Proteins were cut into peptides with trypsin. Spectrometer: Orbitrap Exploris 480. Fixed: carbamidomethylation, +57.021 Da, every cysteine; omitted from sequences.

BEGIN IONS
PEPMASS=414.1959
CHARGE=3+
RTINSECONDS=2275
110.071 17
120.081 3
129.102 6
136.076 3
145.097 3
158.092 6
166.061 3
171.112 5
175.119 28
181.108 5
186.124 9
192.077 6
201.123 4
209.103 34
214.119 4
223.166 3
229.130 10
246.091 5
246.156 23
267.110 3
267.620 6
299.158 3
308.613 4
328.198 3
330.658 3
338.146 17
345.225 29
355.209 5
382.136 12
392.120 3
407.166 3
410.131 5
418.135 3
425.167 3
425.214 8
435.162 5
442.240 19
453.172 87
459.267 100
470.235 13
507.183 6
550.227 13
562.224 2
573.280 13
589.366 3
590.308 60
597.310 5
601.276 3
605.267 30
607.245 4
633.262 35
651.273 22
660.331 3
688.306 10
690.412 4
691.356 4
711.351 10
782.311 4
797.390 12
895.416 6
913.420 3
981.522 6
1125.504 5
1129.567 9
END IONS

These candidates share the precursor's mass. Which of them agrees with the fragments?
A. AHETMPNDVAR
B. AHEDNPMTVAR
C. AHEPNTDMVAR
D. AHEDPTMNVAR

Chosen: D (AHEDPTMNVAR).

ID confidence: 0.99
Assigned peaks: 110.071 immonium H; 158.092 y1-NH3; 171.112 VA internal; 175.119 y1; 181.108 a2; 186.124 NV-CO internal; 209.103 b2; 214.119 NV internal; 229.130 y2-NH3; 246.091 MN internal; 246.156 y2; 267.110 HE internal; 328.198 y3-NH3; 338.146 b3; 345.225 y3; 382.136 HED internal; 435.162 b4-H2O; 442.240 y4-NH3; 453.172 b4; 459.267 y4; 550.227 b5; 573.280 y5-NH3; 590.308 y5; 633.262 b6-H2O; 651.273 b6; 691.356 y6; 782.311 b7